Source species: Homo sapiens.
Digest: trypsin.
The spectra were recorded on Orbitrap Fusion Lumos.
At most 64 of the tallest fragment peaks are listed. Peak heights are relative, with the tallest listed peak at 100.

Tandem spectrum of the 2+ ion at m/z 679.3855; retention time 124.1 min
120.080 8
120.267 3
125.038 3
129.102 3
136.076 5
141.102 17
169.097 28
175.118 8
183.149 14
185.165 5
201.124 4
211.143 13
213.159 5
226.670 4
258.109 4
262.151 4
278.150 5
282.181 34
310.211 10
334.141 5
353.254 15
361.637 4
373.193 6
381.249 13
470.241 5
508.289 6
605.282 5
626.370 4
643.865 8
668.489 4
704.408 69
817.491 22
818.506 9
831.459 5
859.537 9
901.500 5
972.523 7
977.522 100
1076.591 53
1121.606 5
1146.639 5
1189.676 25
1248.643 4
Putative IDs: {"APLVC(cam)LPVFVSR": 0.99}
PTMs: carbamidomethylation on C5
Chemical formula: C63H104N16O15S
Error: -1.7 ppm
Explained intensity: 82%
Backbone bonds with an ion: 9 of 11
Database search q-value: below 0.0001
Stretches of unproven order: P7-V8, F9-V10
Assignments: imm(F) at 120.08, a2+ at 141.10, b2+ at 169.10, y1+ at 175.12, int PL-CO at 183.15, int LV-CO at 185.17, int PL at 211.14, int LV at 213.16, y2+ at 262.15, b3+ at 282.18, int PLV at 310.21, a4+ at 353.25, int LVC(cam) at 373.19, b4+ at 381.25, int PLVC(cam) at 470.24, y4+ at 508.29, y11++ at 643.87, y6+ at 704.41, y7+ at 817.49, y8+ at 977.52, y9+ at 1076.59, y10+ at 1189.68